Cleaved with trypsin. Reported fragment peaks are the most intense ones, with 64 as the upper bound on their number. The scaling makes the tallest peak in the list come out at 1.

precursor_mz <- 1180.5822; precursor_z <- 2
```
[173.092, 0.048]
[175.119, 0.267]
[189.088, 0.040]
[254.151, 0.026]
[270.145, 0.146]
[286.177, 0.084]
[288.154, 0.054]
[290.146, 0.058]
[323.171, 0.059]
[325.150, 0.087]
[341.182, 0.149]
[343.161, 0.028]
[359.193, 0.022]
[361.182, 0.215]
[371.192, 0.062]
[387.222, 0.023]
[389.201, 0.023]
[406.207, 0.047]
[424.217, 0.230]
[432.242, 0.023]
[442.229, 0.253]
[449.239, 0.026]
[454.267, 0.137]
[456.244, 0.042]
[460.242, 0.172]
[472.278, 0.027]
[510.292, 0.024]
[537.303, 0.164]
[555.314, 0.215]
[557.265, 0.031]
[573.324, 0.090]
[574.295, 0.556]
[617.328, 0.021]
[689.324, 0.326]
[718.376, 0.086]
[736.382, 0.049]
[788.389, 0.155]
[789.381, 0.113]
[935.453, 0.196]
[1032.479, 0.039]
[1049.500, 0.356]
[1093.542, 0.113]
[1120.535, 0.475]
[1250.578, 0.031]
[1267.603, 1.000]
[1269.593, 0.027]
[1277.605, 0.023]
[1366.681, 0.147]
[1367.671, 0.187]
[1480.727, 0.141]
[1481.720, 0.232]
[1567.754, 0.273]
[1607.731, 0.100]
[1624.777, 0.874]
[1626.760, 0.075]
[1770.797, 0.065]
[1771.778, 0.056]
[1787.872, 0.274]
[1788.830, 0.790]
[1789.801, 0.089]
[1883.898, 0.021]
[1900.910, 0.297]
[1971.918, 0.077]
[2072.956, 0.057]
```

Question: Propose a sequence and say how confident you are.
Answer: TSVTALYGSNVFANFVDNVADR
Match probability: 0.99

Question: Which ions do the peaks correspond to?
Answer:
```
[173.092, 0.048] [internal TA]
[175.119, 0.267] [y1]
[189.088, 0.040] [b2]
[254.151, 0.026] [unknown]
[270.145, 0.146] [b3-H2O]
[286.177, 0.084] [internal TAL]
[288.154, 0.054] [b3]
[290.146, 0.058] [y2]
[323.171, 0.059] [unknown]
[325.150, 0.087] [unknown]
[341.182, 0.149] [unknown]
[343.161, 0.028] [unknown]
[359.193, 0.022] [internal SVTA]
[361.182, 0.215] [y3]
[371.192, 0.062] [b4-H2O]
[387.222, 0.023] [unknown]
[389.201, 0.023] [b4]
[406.207, 0.047] [unknown]
[424.217, 0.230] [unknown]
[432.242, 0.023] [a5]
[442.229, 0.253] [b5-H2O]
[449.239, 0.026] [internal TALY]
[454.267, 0.137] [unknown]
[456.244, 0.042] [unknown]
[460.242, 0.172] [b5]
[472.278, 0.027] [unknown]
[510.292, 0.024] [unknown]
[537.303, 0.164] [unknown]
[555.314, 0.215] [b6-H2O]
[557.265, 0.031] [y5-NH3]
[573.324, 0.090] [b6]
[574.295, 0.556] [y5]
[617.328, 0.021] [unknown]
[689.324, 0.326] [y6]
[718.376, 0.086] [b7-H2O]
[736.382, 0.049] [b7]
[788.389, 0.155] [y7]
[789.381, 0.113] [unknown]
[935.453, 0.196] [y8]
[1032.479, 0.039] [y9-NH3]
[1049.500, 0.356] [y9]
[1093.542, 0.113] [b11]
[1120.535, 0.475] [y10]
[1250.578, 0.031] [y11-NH3]
[1267.603, 1.000] [y11]
[1269.593, 0.027] [unknown]
[1277.605, 0.023] [unknown]
[1366.681, 0.147] [y12]
[1367.671, 0.187] [unknown]
[1480.727, 0.141] [y13]
[1481.720, 0.232] [y13 isotope]
[1567.754, 0.273] [y14]
[1607.731, 0.100] [y15-NH3]
[1624.777, 0.874] [y15]
[1626.760, 0.075] [unknown]
[1770.797, 0.065] [y16-NH3]
[1771.778, 0.056] [unknown]
[1787.872, 0.274] [unknown]
[1788.830, 0.790] [unknown]
[1789.801, 0.089] [unknown]
[1883.898, 0.021] [b18-NH3]
[1900.910, 0.297] [b18]
[1971.918, 0.077] [y18]
[2072.956, 0.057] [unknown]
```

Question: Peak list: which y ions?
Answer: y1, y2, y3, y5, y6, y7, y8, y9, y10, y11, y12, y13, y14, y15 and y18.

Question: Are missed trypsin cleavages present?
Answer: None were missed.